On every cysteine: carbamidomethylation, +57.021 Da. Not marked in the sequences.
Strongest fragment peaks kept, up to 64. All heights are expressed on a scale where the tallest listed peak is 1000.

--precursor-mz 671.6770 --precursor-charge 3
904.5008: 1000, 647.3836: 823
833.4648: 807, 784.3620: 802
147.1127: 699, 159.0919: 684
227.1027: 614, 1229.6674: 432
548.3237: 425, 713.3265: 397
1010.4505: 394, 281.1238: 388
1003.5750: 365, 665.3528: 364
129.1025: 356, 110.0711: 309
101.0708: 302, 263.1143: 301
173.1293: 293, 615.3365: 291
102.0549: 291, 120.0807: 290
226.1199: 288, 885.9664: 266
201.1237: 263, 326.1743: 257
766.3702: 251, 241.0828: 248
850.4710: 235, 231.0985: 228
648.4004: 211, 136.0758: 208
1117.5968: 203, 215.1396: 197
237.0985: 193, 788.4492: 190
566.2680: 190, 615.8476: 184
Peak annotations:
- 102.0549: Imm-E
- 110.0711: Imm-H
- 120.0807: Imm-F
- 129.1025: y1-H2O
- 147.1127: y1
- 159.0919: Imm-W
- 173.1293: internal-VT-CO
- 201.1237: internal-VT
- 226.1199: b4++
- 227.1027: internal-PE
- 263.1143: b2-H2O
- 281.1238: b2
- 326.1743: internal-PEV
- 548.3237: y5
- 615.3365: y11++
- 647.3836: y6
- 713.3265: b6
- 784.3620: b7
- 833.4648: y7
- 904.5008: y8
- 1003.5750: y9
- 1010.4505: b9
- 1229.6674: y11
Potential peptides:
* (+42.01)-THVADFAPEVAWVTRSGK (0.99)
Mass error: -1.2 ppm; Intensity explained: 76%; Backbone bonds with an ion: 10 of 17; Taxon: Homo sapiens; Observed mass: 2012.009 Da; Residues the ladder does not order: T1-H2, V3-A4, D5-F6, P8-E9, T14-G17

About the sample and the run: The sample was sourced from Homo sapiens. Digestion protease: trypsin. The experiment used HCD for fragmentation.